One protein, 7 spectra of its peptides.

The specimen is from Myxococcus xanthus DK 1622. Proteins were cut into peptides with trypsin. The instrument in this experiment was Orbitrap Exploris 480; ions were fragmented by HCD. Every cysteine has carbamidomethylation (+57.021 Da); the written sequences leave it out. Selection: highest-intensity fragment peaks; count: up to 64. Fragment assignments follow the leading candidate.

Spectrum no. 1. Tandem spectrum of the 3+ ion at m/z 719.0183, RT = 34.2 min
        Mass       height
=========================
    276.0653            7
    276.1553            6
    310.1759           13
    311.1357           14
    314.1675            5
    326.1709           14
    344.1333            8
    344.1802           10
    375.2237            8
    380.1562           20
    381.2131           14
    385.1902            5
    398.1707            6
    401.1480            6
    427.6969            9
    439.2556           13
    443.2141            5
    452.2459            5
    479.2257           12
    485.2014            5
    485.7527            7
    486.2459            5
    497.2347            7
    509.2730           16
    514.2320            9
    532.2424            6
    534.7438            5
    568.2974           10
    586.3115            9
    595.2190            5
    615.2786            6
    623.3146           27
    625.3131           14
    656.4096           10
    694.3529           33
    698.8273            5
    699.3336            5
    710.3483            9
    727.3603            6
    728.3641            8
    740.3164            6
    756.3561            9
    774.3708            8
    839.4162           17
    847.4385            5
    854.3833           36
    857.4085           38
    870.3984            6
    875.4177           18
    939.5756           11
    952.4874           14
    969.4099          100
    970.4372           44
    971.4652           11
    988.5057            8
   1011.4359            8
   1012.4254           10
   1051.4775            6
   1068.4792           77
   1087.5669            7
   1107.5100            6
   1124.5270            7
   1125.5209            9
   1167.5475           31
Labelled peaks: [(310.1759, "y2"), (381.2131, "y3"), (452.2459, "y4"), (509.2730, "y5"), (623.3146, "y6"), (694.3529, "y7"), (854.3833, "y8"), (427.6969, "y8^2+"), (969.4099, "y9"), (1068.4792, "y10"), (534.7438, "y10^2+"), (1167.5475, "y11"), (344.1802, "b3"), (586.3115, "b5"), (774.3708, "b7"), (875.4177, "b8"), (988.5057, "b9"), (1087.5669, "b10"), (326.1709, "b3-H2O"), (439.2556, "b4-H2O"), (568.2974, "b5-H2O"), (625.3131, "b6-H2O"), (756.3561, "b7-H2O"), (857.4085, "b8-H2O"), (276.0653, "int DC")]
Sequence: ELTLEGMTIVVDCANGAAYK
Probability: 99%

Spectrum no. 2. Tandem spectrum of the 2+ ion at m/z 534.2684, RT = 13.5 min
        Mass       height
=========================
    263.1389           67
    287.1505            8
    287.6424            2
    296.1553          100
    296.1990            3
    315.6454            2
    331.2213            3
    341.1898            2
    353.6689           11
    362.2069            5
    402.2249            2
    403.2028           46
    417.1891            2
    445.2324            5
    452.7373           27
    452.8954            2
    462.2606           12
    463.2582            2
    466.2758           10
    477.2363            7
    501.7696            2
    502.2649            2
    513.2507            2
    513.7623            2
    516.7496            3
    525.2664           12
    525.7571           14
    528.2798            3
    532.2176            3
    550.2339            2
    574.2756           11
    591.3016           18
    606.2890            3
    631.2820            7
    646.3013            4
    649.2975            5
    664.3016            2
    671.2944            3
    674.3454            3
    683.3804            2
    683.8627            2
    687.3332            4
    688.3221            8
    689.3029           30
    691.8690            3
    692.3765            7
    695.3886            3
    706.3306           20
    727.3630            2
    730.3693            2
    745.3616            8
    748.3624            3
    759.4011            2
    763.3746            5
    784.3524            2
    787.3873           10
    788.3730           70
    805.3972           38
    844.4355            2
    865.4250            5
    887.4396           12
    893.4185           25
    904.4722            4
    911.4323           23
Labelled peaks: [(331.2213, "y2"), (462.2606, "y3"), (591.3016, "y4"), (296.1553, "y4^2+"), (706.3306, "y5"), (353.6689, "y5^2+"), (805.3972, "y6"), (403.2028, "y6^2+"), (904.4722, "y7"), (452.7373, "y7^2+"), (263.1389, "b2"), (362.2069, "b3"), (477.2363, "b4"), (893.4185, "b7"), (445.2324, "y3-NH3"), (574.2756, "y4-NH3"), (287.1505, "y4-H2O^2+"), (287.6424, "y4-NH3^2+"), (688.3221, "y5-H2O"), (689.3029, "y5-NH3"), (787.3873, "y6-H2O"), (788.3730, "y6-NH3"), (887.4396, "y7-NH3"), (865.4250, "a7"), (525.2664, "precursor-H2O^2+"), (525.7571, "precursor-NH3^2+"), (417.1891, "int EMR"), (532.2176, "int DEMR")]
Sequence: YVVDEMRR
Probability: 99%

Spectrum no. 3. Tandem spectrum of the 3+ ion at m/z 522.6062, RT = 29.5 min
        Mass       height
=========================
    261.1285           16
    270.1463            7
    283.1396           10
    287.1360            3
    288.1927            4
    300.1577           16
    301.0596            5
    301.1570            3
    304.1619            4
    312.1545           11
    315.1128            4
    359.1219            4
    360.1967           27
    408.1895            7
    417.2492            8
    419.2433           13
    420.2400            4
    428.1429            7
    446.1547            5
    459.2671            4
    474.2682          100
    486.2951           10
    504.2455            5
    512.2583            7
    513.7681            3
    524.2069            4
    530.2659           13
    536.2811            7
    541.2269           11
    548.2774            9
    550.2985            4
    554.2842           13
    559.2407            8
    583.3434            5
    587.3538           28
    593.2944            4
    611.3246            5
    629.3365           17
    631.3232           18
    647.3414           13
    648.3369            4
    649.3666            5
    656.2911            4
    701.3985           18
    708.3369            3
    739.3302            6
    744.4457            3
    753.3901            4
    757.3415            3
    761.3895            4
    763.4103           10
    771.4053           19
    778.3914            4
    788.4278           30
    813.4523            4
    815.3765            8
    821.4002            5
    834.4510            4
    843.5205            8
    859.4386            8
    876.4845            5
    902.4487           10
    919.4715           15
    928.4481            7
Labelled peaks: [(304.1619, "y2"), (417.2492, "y3"), (474.2682, "y4"), (587.3538, "y5"), (701.3985, "y6"), (788.4278, "y7"), (919.4715, "y8"), (261.1285, "b2"), (360.1967, "b3"), (548.2774, "b5"), (647.3414, "b6"), (778.3914, "b7"), (287.1360, "y2-NH3"), (771.4053, "y7-NH3"), (902.4487, "y8-NH3"), (530.2659, "b5-H2O"), (583.3434, "b6-CH4SO"), (629.3365, "b6-H2O"), (300.1577, "int GLE")]
Sequence: M[Oxidation]LVSTVMSNIGLER
Probability: 99%

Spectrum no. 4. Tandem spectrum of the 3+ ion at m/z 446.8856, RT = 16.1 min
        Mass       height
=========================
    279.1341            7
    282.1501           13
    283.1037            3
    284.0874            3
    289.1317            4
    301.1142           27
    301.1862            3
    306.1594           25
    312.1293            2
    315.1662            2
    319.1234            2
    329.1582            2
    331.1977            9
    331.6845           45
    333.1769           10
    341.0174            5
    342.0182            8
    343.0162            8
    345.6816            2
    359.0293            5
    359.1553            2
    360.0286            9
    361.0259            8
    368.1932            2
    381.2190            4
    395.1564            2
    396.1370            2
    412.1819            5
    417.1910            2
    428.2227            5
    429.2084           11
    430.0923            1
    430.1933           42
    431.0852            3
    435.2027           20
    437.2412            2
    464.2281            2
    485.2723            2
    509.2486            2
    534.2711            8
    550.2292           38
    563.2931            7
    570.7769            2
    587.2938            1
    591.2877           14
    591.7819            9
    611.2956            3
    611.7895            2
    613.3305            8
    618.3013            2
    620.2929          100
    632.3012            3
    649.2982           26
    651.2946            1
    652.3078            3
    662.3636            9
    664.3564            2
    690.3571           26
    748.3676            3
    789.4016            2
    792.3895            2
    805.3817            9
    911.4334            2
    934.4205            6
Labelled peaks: [(306.1594, "y2"), (435.2027, "y3"), (550.2292, "y4"), (649.2982, "y5"), (748.3676, "y6"), (911.4334, "y7"), (534.2711, "y8^2+"), (591.7819, "y9^2+"), (620.2929, "y10^2+"), (428.2227, "b4"), (591.2877, "b5"), (690.3571, "b6"), (345.6816, "b6^2+"), (289.1317, "y2-NH3"), (417.1910, "y3-H2O"), (563.2931, "a5"), (662.3636, "a6"), (329.1582, "int GDR")]
Sequence: VGDRYVVDEMR
Probability: 99%

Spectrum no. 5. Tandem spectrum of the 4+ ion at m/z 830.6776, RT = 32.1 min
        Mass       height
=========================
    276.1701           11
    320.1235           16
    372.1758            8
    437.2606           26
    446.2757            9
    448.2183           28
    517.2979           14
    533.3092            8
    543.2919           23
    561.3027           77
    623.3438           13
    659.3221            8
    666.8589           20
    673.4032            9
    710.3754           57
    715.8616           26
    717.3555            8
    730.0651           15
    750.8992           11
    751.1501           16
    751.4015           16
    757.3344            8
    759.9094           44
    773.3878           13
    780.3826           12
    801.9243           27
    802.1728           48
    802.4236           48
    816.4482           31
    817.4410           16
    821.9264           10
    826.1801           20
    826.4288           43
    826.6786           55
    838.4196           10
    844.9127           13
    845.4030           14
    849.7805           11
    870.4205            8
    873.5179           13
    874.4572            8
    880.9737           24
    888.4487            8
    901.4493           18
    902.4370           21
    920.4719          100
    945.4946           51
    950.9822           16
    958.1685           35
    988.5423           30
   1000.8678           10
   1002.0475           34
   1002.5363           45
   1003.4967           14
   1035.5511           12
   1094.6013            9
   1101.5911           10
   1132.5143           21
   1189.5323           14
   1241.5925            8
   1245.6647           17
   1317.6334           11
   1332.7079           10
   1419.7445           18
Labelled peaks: [(517.2979, "y5"), (673.4032, "y6"), (873.5179, "y8"), (437.2606, "y8^2+"), (988.5423, "y9"), (1245.6647, "y12"), (623.3438, "y12^2+"), (1332.7079, "y13"), (666.8589, "y13^2+"), (1419.7445, "y14"), (710.3754, "y14^2+"), (759.9094, "y15^2+"), (816.4482, "y16^2+"), (880.9737, "y17^2+"), (945.4946, "y18^2+"), (1002.0475, "y19^2+"), (1094.6013, "y21^2+"), (730.0651, "y21^3+"), (849.7805, "y24^3+"), (920.4719, "y26^3+"), (958.1685, "y27^3+"), (1000.8678, "y28^3+"), (801.9243, "y30^4+"), (320.1235, "b3"), (448.2183, "b4"), (561.3027, "b5"), (773.3878, "b7"), (902.4370, "b8"), (1132.5143, "b10"), (1189.5323, "b11"), (1317.6334, "b12"), (659.3221, "b12^2+"), (715.8616, "b13^2+"), (780.3826, "b14^2+"), (844.9127, "b15^2+"), (901.4493, "b16^2+"), (950.9822, "b17^2+"), (845.4030, "b24^3+"), (750.8992, "y15-H2O^2+"), (751.4015, "y15-NH3^2+"), (543.2919, "b5-H2O"), (533.3092, "a5"), (826.1801, "precursor-H2O^4+"), (826.4288, "precursor-NH3^4+"), (276.1701, "int FK"), (372.1758, "int IEE"), (446.2757, "int GFKL"), (802.1728, "y30^4+ iso1"), (802.4236, "y30^4+ iso2"), (826.6786, "precursor-NH3^4+ iso1")]
Sequence: DGFKLPDETEGKIEELVSSGSIDSIRPTATK
Probability: 99%

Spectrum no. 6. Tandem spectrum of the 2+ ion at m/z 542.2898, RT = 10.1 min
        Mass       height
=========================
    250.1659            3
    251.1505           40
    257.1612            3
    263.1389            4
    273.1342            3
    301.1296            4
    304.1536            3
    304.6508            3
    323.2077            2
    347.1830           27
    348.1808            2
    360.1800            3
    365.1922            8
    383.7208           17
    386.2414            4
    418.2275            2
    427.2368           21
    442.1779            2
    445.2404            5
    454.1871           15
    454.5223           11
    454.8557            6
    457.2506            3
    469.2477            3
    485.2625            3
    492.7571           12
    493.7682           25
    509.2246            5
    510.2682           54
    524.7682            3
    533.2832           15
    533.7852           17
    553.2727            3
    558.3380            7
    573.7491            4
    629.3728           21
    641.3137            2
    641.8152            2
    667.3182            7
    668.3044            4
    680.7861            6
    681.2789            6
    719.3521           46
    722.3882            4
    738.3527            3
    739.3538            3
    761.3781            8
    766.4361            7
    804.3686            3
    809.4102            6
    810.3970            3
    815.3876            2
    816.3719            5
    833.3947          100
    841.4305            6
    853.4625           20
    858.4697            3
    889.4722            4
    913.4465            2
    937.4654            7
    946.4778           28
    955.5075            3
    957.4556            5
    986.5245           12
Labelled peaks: [(761.3781, "y7"), (889.4722, "y8"), (445.2404, "y8^2+"), (986.5245, "y9"), (493.7682, "y9^2+"), (323.2077, "b3"), (722.3882, "b7"), (809.4102, "b8"), (937.4654, "b9"), (469.2477, "b9^2+"), (257.1612, "y2-H2O"), (533.2832, "precursor-H2O^2+"), (533.7852, "precursor-NH3^2+")]
Sequence: PPKEAQASQK
Probability: 90%
Probably mixed in: HINPQTSMR (2+), giving b2 251.1505, b3 365.1922, y6 719.3521, y7 833.3947, y8 946.4778

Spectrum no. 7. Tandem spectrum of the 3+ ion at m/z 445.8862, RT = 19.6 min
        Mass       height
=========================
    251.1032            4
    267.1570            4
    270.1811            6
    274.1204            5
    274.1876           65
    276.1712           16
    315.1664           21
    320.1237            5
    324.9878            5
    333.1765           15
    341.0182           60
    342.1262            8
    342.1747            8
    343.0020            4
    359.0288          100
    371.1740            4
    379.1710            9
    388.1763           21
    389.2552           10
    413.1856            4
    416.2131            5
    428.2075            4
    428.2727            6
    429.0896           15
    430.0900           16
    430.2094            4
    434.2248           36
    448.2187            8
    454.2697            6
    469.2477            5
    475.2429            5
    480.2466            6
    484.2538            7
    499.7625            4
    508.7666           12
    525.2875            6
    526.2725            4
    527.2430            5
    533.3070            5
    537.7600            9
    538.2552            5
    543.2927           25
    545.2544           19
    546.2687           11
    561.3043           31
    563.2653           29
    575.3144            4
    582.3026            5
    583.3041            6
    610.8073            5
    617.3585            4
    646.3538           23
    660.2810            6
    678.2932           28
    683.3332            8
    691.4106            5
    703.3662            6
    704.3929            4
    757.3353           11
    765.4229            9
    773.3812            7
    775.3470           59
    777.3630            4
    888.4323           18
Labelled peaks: [(333.1765, "y3"), (434.2248, "y4"), (563.2653, "y5"), (678.2932, "y6"), (775.3470, "y7"), (388.1763, "y7^2+"), (888.4323, "y8"), (508.7666, "y9^2+"), (582.3026, "y10^2+"), (610.8073, "y11^2+"), (320.1237, "b3"), (448.2187, "b4"), (561.3043, "b5"), (773.3812, "b7"), (315.1664, "y3-H2O"), (416.2131, "y4-H2O"), (545.2544, "y5-H2O"), (660.2810, "y6-H2O"), (757.3353, "y7-H2O"), (379.1710, "y7-H2O^2+"), (499.7625, "y9-H2O^2+"), (430.2094, "b4-H2O"), (543.2927, "b5-H2O"), (533.3070, "a5"), (276.1712, "int FK"), (389.2552, "int FKL")]
Sequence: DGFKLPDETEGK
Probability: 99%

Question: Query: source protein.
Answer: Phosphoglucosamine mutase (glmM, Q1D498).

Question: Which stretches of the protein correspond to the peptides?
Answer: PPKEAQASQK (2-11), DGFKLPDETEGK (124-135), DGFKLPDETEGKIEELVSSGSIDSIRPTATK (124-154), ELTLEGMTIVVDCANGAAYK (179-198), MLVSTVMSNIGLER (290-303), VGDRYVVDEMR (317-327), YVVDEMRR (321-328).

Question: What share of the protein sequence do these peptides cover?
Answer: 87 of 458 residues (19%).